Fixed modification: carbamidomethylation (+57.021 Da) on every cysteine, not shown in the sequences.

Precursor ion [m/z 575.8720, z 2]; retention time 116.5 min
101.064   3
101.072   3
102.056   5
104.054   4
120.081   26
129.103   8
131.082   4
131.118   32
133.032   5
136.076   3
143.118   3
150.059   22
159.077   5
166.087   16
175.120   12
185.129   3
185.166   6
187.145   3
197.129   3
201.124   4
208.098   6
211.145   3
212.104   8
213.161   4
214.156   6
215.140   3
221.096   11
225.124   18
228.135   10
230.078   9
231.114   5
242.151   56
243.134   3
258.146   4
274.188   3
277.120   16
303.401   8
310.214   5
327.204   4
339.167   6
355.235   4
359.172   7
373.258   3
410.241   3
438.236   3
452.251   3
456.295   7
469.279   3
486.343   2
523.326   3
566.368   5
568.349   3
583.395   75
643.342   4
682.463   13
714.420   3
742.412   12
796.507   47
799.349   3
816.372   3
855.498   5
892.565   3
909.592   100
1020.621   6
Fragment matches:
175.120: y_1 +R
274.188: y_2 +V
373.258: y_3 +V
486.343: y_4 +L
583.395: y_5 +P
682.463: y_6 +V
796.507: y_7 +N
909.592: y_8 +L
242.151: b_2 +LQ
355.235: b_3 +L
469.279: b_4 +N
568.349: b_5 +V
566.368: y_5-NH3
892.565: y_8-NH3
1020.621: y_9-NH3
225.124: b_2-NH3
452.251: b_4-NH3
214.156: a_2
185.166: internal LV-CO
197.129: internal VP
211.145: internal PL
213.161: internal LV
228.135: internal LN
310.214: internal VPL
327.204: internal LNV
101.072: Imm-Q
Putative peptide: LQLNVPLVVR (prob. 99%)
Formula: C53H95N15O13; Precursor error: +5.3 ppm; Intensity explained: 59%

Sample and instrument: Sample species: Drosophila melanogaster. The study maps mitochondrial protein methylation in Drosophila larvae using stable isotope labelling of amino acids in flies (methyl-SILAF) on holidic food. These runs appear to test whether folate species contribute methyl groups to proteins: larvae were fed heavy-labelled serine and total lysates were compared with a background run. Cleavage enzyme: trypsin. The method of fragmentation was HCD.